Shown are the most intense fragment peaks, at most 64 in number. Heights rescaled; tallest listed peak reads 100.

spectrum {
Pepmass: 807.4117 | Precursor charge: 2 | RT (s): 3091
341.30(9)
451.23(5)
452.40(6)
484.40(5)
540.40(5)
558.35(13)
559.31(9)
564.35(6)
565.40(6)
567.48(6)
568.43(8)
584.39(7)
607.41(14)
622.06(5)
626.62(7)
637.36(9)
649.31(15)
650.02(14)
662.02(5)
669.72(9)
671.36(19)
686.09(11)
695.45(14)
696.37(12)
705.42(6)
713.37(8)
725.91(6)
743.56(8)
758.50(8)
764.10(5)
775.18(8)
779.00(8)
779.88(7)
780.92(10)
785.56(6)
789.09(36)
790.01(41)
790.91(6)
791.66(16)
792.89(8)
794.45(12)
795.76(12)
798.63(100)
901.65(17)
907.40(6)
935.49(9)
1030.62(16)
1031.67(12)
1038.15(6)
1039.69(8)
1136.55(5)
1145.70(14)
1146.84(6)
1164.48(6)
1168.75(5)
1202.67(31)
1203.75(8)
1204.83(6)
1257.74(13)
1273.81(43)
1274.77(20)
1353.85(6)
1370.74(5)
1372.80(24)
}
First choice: QLVAGDEVMIEANPK
Probability: 0.99
Lower-ranked matches: none in contention
Calculated monoisotopic mass: 1612.8131 Da; Error: -2.6 ppm; Share of listed intensity explained: 56%; Bond coverage: 10 of 14; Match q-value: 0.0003; Source protein: DNA-directed RNA polymerase subunit omega (rpoZ, A0A1M5X433); Location: 41-55
Peak identities: 798.63: prec-18(2+), 1273.81: y12, 1202.67: y11, 1372.80: y13, 1274.77: y12 isotope, 671.36: y6, 901.65: y8, 1030.62: y9, 1145.70: y10, 695.45: b7-18, 558.35: y5, 1031.67: y9 isotope, 794.45: b8-18, 637.36: y12(2+), 341.30: b3, 713.37: b7, 1039.69: b10-17, 743.56: y14(2+), 1203.75: y11 isotope, 584.39: b6, 1146.84: y10 isotope, 564.35: y10-18(2+), 785.56: y7-17, 1353.85: b13-17, 567.48: b6-17, 452.40: b5-17, 1168.75: b11-17, 540.40: y5-18, 1370.74: b13

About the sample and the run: Digestion was done with trypsin. MS2 fragmentation method: CID. Fragments were measured at unit resolution, so match them within 0.5 m/z.